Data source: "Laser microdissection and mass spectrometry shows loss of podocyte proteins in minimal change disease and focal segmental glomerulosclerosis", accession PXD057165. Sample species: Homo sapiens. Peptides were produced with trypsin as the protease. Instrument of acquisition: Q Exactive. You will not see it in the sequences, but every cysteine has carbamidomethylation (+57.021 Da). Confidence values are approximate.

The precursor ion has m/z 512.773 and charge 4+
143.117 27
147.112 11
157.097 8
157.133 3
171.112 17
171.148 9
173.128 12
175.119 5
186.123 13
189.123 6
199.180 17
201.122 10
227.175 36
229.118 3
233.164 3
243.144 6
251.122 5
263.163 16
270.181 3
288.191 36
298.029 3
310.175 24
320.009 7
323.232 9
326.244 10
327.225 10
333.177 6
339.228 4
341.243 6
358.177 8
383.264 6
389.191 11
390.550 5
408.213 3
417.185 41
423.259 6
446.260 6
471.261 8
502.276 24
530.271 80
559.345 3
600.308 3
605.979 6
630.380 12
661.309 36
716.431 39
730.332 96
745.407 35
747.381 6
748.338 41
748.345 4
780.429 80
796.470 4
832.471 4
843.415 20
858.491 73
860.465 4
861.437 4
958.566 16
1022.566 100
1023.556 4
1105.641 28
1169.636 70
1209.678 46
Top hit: EPAHLMSLFGGKPM(ox)IIYK
Probability correct: 90%
Modified residues: oxidation on M14
Molecular formula: C95H150N22O24S2
Calculated mass: 2047.0635 Da
Explained intensity: 45%
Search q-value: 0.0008
Source protein: Gelsolin (GSN, P06396)
Protein positions: 531-548
Neutral mass: 2047.063 Da
Order not fixed by the main ion series: E1-L8, G10-K12, P13-I15
Assignments:
y1+: 147.112
int GGK: 243.144
y2+: 310.175
int PM(ox)I: 358.177
y10+++: 390.550
b4-H2O+: 417.185
y3+: 423.259
int PM(ox)II: 471.261
b5-H2O+: 530.271
b6-H2O+: 661.309
y6-CH4SO+: 716.431
b7-H2O+: 748.345
y6+: 780.429
y9-CH4SO+: 958.566
y9+: 1022.566
y10-CH4SO+: 1105.641
y10+: 1169.636